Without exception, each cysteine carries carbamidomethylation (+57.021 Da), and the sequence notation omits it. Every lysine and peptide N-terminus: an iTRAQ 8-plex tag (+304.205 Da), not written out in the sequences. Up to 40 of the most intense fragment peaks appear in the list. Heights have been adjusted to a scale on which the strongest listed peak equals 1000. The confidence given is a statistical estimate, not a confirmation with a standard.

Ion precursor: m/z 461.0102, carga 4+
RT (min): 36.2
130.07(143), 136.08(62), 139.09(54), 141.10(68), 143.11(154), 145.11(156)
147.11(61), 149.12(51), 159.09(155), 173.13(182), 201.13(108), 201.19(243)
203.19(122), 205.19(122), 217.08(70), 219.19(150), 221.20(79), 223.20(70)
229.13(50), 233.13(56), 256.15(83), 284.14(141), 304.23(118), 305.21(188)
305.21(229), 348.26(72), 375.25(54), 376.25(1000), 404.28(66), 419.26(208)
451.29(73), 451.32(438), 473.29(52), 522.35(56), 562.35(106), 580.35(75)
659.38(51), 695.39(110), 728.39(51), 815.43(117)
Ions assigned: 159.09 immonium W, 284.14 internal PW, 305.21 cleaved tag, 348.26 a1, 376.25 b1, 451.32 y1, 473.29 b2, 562.35 y2-H2O, 580.35 y2, 659.38 b3, 695.39 y3, 728.39 b4-H2O, 815.43 b5-H2O
Putative IDs:
1) APWSSLSIDEK (confidence 99%)
Modified residues: only the fixed ones
Formula: C69[13C]14H133N19[15N]2O25
Precursor error: -4.1 ppm
Bond coverage: 6 of 10
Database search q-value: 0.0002
Source protein: Cytochrome c oxidase subunit 4 (COX4I1, A0ABI7WGZ5)
Residues: 77-87
Species: Felis catus
Order taken from the database: S4-I8

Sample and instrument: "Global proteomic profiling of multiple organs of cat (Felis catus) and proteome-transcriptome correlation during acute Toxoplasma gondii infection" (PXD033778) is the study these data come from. organism=Felis catus. Conditions of this sample: time: 7 days post-infection. For digestion, trypsin was used. The instrument in this experiment was TripleTOF 5600.